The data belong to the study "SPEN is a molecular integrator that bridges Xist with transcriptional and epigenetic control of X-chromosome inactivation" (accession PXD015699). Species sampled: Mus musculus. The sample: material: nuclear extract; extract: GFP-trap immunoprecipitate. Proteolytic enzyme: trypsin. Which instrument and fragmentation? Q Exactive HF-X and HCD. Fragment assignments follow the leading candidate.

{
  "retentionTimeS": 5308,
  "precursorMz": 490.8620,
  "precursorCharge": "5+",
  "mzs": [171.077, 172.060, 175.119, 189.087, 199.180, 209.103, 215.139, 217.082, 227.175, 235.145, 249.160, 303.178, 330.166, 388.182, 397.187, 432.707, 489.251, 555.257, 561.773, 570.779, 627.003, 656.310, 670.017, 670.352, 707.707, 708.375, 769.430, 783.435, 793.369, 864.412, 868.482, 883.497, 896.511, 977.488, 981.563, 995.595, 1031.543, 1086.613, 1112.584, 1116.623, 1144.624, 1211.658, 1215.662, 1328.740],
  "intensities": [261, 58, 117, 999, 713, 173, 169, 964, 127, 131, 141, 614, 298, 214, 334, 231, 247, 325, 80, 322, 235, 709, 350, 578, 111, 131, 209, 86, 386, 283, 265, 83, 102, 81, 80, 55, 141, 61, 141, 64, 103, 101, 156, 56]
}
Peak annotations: 175.119 = y1 +R; 303.178 = y3 +GA; 555.257 = y5 +HD; 656.310 = y6 +T; 793.369 = y7 +H; 397.187 = y7^2; 864.412 = y8 +A; 432.707 = y8^2; 977.488 = y9 +L; 489.251 = y9^2; 570.779 = y10^2 +Y; 627.003 = y17^3; 670.017 = y18^3 +E; 707.707 = y19^3 +I; 217.082 = b2 +SE; 330.166 = b3 +L; 1112.584 = b10; 1211.658 = b11 +V; 388.182 = y7-H2O^2; 561.773 = y10-H2O^2; 189.087 = a2; 199.180 = int LI-CO; 209.103 = int AH; 227.175 = int LI; 670.352 = y18^3 13C
Ranking: {"SELIEAIREAVVYLAHTHDGAR": "99%"}
Modifications: none
Calculated mass: 2449.2714 Da